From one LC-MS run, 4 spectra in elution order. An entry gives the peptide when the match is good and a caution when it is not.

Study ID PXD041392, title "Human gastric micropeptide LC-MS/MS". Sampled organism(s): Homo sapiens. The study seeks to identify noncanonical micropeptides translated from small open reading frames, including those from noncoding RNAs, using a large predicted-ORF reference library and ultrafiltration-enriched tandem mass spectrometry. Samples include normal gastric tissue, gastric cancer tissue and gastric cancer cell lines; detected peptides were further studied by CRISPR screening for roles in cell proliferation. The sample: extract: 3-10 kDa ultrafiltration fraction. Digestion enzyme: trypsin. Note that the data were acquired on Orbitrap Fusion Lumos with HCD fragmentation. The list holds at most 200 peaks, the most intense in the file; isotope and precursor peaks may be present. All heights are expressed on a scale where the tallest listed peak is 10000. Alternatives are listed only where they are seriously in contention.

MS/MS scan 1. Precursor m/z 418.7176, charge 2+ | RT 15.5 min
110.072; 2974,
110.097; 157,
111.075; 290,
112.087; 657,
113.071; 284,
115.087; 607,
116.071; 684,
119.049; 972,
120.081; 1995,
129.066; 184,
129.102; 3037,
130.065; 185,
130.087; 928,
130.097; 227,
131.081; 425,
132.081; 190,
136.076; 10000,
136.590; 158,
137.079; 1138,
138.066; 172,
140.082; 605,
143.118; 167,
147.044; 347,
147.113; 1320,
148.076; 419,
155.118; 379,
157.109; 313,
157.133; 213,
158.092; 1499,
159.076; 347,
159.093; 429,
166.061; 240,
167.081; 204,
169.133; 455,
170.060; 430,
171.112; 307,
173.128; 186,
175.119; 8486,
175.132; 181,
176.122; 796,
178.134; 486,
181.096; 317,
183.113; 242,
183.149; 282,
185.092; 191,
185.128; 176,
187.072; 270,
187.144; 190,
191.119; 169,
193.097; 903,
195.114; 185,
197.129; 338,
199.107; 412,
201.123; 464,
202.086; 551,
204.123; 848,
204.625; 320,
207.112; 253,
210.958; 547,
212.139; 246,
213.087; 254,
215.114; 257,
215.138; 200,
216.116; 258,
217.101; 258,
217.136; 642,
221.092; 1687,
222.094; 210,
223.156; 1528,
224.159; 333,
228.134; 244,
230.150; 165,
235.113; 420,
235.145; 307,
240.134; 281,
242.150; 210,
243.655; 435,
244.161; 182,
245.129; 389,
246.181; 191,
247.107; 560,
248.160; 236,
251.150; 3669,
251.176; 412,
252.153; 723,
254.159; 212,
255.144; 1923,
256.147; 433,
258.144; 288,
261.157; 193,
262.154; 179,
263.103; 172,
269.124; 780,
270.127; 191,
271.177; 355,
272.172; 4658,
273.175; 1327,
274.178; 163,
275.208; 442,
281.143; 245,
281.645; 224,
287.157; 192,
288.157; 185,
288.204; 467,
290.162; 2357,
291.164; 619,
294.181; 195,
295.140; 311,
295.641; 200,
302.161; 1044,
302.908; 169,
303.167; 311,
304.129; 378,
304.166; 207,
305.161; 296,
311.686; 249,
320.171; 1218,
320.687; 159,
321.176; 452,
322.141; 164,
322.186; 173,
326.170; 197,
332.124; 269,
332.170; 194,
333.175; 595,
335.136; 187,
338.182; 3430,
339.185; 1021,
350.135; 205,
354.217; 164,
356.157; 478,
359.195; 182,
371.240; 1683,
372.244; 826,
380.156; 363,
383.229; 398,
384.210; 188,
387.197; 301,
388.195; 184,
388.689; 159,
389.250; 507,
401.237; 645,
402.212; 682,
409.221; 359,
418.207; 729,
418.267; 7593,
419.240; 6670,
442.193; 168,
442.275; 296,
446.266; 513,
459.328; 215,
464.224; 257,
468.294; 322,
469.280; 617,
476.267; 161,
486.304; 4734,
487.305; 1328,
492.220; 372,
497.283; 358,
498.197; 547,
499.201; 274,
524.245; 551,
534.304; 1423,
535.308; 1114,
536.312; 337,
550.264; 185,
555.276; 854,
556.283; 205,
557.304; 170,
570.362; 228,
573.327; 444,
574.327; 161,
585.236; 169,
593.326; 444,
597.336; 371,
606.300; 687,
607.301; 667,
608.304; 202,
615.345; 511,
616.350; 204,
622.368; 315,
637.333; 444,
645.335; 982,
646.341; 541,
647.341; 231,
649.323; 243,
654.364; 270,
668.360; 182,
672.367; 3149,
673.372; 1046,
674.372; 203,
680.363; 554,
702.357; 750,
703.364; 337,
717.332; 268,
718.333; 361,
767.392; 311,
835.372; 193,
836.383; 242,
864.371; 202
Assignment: no reliable match

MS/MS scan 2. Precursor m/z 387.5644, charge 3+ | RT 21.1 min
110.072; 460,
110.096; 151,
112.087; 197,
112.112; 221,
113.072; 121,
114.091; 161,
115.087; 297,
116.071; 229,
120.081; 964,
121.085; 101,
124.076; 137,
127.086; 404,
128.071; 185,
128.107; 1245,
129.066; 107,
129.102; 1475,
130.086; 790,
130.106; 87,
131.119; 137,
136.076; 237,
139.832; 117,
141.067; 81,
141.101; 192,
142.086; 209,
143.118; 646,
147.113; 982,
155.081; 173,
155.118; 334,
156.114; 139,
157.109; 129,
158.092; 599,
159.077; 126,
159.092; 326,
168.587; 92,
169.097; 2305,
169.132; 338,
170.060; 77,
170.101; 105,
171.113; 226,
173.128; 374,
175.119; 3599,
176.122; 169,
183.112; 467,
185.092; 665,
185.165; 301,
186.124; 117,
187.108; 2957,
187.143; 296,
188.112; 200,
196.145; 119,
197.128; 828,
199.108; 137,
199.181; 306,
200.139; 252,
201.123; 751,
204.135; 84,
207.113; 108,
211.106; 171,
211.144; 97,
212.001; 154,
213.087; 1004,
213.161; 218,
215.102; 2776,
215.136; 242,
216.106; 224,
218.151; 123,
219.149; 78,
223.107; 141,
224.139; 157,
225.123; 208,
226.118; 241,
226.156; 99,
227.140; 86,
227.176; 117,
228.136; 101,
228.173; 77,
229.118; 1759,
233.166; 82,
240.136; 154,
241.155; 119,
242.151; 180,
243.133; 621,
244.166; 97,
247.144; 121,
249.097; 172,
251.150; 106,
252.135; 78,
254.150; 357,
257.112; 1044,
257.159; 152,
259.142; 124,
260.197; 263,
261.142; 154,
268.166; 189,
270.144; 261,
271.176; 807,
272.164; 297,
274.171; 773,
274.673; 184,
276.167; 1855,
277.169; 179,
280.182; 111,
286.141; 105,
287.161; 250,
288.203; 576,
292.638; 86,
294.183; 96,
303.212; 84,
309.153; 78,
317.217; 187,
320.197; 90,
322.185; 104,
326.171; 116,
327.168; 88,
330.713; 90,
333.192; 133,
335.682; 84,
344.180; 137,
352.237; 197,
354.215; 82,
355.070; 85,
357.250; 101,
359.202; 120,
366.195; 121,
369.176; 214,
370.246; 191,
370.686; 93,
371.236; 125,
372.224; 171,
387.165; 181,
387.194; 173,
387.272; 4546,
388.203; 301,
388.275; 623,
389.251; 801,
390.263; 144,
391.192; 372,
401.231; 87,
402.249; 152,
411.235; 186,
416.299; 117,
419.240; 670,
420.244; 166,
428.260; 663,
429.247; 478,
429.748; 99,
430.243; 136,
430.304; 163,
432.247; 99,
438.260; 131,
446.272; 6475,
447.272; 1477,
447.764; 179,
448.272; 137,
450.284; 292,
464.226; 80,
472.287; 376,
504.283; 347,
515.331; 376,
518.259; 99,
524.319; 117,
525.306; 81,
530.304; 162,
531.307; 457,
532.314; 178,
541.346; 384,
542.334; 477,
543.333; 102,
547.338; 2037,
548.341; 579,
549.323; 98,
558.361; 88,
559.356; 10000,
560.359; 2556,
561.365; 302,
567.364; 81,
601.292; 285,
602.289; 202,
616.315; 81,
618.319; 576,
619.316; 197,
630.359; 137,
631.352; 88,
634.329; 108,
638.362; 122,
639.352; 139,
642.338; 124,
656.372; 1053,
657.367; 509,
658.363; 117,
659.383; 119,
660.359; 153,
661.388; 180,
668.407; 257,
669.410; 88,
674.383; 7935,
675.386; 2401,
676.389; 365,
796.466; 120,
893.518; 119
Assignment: unknown

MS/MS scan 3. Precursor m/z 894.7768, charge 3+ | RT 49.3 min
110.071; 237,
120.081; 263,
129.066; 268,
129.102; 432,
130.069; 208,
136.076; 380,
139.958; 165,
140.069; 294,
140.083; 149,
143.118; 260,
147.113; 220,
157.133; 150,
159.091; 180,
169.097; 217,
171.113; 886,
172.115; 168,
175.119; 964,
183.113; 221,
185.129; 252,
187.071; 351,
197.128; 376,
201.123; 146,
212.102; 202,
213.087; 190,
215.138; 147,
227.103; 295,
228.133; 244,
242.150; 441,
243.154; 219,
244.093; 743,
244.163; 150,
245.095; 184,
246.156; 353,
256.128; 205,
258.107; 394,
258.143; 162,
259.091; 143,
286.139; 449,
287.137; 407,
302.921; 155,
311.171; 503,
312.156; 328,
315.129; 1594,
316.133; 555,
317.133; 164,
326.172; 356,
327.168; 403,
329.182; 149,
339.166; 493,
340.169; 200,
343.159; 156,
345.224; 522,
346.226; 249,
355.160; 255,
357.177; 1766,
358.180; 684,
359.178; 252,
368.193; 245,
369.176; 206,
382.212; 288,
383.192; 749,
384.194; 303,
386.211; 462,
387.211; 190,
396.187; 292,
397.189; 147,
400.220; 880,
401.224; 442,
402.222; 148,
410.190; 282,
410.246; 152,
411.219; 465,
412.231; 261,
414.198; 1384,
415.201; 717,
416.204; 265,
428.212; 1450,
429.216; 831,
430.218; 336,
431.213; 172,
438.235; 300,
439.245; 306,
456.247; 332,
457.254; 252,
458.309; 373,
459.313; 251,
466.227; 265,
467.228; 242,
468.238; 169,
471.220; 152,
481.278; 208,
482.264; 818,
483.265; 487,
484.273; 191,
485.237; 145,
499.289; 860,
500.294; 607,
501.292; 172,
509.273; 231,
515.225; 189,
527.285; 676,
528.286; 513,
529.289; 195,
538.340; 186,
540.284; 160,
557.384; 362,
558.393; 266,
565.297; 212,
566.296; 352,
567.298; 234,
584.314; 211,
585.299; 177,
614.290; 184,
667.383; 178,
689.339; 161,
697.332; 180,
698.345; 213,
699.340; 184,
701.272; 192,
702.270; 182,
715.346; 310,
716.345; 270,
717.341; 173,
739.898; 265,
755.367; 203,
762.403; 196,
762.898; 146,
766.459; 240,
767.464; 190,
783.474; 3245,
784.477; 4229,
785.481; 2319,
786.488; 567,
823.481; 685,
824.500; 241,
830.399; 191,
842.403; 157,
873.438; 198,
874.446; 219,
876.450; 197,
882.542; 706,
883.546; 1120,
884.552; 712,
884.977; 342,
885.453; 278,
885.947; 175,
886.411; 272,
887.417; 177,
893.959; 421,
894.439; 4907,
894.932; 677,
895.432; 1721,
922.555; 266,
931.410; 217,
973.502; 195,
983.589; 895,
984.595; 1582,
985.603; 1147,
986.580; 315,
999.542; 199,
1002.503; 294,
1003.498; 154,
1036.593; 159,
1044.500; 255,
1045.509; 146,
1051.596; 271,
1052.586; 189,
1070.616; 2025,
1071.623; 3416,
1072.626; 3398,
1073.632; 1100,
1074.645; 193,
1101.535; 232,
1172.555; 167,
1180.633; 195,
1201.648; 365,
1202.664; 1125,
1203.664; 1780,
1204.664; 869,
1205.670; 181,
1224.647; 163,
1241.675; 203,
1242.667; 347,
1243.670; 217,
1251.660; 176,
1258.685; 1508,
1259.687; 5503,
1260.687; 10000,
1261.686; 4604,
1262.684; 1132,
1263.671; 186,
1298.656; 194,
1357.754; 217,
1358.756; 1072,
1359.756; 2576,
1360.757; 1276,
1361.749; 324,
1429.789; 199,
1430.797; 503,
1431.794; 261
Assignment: unassigned
Seems to contain ions of: TFEHVTSEIGAEEAEEVGVEHLLR/3 at m/z 894.45, with y_1 175.119 | b_4 515.225 | b_5 614.290 | b_6 715.346 | y_6 766.459 | y_7 823.481 | b_8 931.410 | b_9 1044.500 | y_9 1051.596 | b_11 1172.555 | y_10 1180.633

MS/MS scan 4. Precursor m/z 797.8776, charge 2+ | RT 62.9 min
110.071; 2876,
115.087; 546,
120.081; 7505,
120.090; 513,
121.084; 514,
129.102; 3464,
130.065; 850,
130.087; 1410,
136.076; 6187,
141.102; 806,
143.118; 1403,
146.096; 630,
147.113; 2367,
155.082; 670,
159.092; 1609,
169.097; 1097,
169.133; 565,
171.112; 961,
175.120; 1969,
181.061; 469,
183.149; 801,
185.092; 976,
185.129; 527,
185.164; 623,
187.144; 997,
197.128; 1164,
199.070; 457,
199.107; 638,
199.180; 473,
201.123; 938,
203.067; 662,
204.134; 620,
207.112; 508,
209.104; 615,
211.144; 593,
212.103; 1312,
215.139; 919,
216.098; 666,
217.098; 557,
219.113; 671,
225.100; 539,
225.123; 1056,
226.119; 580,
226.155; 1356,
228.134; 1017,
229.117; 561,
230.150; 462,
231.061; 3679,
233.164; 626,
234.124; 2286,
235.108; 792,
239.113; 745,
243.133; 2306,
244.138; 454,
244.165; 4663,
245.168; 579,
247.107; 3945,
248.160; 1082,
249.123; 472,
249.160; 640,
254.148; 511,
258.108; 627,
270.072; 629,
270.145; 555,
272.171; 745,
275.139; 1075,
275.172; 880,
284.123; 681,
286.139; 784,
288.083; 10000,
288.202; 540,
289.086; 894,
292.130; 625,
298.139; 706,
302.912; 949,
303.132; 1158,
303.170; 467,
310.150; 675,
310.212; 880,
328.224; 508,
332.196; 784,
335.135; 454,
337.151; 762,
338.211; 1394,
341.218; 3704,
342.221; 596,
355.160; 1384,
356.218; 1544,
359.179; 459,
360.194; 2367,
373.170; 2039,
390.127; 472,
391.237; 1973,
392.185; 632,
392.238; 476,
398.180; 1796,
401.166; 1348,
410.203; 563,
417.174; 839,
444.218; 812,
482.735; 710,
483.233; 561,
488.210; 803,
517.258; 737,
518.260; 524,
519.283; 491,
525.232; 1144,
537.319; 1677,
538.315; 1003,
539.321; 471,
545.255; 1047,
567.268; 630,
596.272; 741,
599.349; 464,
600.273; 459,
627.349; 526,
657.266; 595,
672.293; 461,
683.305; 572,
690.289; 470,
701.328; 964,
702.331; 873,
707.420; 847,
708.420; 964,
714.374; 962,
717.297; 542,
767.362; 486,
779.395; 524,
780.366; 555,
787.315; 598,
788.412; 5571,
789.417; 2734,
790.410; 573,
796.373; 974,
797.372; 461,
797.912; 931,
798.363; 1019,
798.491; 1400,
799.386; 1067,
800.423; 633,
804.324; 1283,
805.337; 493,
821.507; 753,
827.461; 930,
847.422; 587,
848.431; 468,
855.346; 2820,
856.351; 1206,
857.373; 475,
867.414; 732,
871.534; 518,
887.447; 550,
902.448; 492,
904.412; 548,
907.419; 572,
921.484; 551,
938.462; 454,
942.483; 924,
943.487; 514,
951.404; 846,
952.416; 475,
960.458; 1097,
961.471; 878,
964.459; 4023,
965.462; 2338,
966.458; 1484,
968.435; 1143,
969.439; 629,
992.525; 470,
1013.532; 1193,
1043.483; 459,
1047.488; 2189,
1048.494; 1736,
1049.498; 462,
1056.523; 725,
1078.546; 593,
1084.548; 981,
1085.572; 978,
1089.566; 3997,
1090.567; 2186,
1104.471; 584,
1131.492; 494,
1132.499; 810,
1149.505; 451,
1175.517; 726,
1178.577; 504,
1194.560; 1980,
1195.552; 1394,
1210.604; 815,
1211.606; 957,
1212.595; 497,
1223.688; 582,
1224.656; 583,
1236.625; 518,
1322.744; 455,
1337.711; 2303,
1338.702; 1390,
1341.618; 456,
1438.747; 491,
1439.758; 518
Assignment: unidentified